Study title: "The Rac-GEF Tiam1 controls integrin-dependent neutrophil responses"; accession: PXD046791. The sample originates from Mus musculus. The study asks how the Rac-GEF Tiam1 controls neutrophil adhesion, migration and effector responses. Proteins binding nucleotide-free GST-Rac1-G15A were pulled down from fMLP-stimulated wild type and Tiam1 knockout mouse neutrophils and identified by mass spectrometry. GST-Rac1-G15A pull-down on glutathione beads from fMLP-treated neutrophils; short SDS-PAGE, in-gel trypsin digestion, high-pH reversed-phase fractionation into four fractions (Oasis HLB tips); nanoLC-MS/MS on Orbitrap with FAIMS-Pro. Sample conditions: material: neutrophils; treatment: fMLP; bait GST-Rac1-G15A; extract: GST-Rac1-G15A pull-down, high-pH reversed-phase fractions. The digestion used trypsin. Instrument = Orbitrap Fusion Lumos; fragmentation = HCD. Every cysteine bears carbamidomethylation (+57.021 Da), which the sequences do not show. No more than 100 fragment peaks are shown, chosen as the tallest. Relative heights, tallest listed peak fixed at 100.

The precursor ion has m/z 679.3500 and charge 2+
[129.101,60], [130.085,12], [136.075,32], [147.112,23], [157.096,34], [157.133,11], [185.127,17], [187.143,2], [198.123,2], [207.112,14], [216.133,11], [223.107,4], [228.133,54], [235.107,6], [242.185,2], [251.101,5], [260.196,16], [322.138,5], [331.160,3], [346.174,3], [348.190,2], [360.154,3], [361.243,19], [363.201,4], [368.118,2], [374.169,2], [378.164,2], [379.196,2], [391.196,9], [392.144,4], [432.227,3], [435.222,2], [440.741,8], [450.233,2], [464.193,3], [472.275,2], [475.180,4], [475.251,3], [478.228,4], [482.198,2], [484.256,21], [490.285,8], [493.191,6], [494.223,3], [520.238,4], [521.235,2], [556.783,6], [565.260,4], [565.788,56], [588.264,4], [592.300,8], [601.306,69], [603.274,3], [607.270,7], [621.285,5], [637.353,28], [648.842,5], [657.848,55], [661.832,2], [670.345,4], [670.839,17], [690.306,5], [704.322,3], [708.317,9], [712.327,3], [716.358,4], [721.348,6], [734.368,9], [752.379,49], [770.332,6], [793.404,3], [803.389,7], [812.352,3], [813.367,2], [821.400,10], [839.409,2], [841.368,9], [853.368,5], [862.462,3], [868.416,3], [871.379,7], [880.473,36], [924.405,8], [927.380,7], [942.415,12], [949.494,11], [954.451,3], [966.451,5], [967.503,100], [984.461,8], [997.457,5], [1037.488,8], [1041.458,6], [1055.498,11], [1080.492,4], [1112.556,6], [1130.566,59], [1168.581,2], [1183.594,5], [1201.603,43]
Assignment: (carb)-IAYSKDFETLK
Assignment confidence: fairly confident
Chemical formula: C62H96N14O20
Matched intensity: 77%
Bond coverage: 10 of 10
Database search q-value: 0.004
From protein: Glutathione S-transferase class-mu 26 kDa isozyme (P08515)
Position in protein: 109-119
Observed mass: 1356.685 Da
Residues the ladder does not order: none
Peak assignments: [(129.10, "a1"), (130.09, "y1-NH3"), (136.08, "immonium Y"), (147.11, "y1"), (157.10, "b1"), (198.12, "int SK-H2O"), (207.11, "int AY-CO"), (216.13, "int SK"), (223.11, "int YS-CO"), (228.13, "b2"), (235.11, "int AY"), (242.19, "y2-H2O"), (251.10, "int YS"), (260.20, "y2"), (322.14, "int AYS"), (331.16, "int SKD"), (360.15, "int FET-H2O"), (361.24, "y3"), (363.20, "a3"), (378.16, "int FET"), (379.20, "int YSK"), (391.20, "b3"), (392.14, "int DFE"), (432.23, "y7-NH3(2+)"), (440.74, "y7(2+)"), (450.23, "a4"), (472.28, "y4-H2O"), (475.25, "y8-H2O(2+)"), (478.23, "b4"), (484.26, "y8(2+)"), (490.29, "y4"), (493.19, "int DFET"), (494.22, "int YSKD"), (520.24, "int KDFE"), (556.78, "y9-H2O(2+)"), (565.79, "y9(2+)"), (592.30, "y10-H2O(2+)"), (601.31, "y10(2+)"), (637.35, "y5"), (670.35, "precursor-H2O(2+)"), (670.84, "precursor-NH3(2+)"), (704.32, "b6-NH3"), (721.35, "b6"), (734.37, "y6-H2O"), (752.38, "y6"), (862.46, "y7-H2O"), (868.42, "b7"), (880.47, "y7"), (949.49, "y8-H2O"), (967.50, "y8"), (997.46, "b8"), (1080.49, "b9-H2O"), (1112.56, "y9-H2O"), (1130.57, "y9"), (1183.59, "y10-H2O"), (1201.60, "y10")]